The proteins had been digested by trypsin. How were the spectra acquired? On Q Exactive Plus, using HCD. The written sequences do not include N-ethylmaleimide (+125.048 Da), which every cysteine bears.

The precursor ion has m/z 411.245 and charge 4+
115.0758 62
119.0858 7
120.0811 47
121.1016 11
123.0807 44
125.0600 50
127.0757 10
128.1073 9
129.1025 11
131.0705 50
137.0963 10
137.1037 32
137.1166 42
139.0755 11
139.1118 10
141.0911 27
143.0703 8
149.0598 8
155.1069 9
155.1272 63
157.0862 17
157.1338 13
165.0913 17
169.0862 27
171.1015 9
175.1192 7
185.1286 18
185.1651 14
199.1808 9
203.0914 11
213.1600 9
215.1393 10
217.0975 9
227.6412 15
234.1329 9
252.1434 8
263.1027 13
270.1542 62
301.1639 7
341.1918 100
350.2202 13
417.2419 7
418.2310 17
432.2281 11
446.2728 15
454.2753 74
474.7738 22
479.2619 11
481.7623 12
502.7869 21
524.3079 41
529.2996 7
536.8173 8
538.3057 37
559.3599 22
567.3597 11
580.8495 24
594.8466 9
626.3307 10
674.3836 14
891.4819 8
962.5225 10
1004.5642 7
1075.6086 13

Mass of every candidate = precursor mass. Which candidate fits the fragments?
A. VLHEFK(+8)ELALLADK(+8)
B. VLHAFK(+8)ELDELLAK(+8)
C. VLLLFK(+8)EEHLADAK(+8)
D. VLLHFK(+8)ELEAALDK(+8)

The answer is A.

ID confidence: confident
Fragment matches: {"y3": 341.19, "y4": 454.28, "y1": 155.13, "y2": 270.15, "F immonium": 120.08, "y1-H2O": 137.12, "b9++": 538.31, "b8++": 502.79, "int LA": 185.13, "y4++": 227.64, "a2": 185.17, "int LA-CO": 157.13, "b3": 350.22, "b9": 1075.61, "y5": 567.36, "b4": 479.26, "b5": 626.33, "y3++": 171.10, "b2": 213.16, "b10++": 594.85, "y2-H2O": 252.14, "b7": 891.48, "b8": 1004.56, "b9-H2O++": 529.30}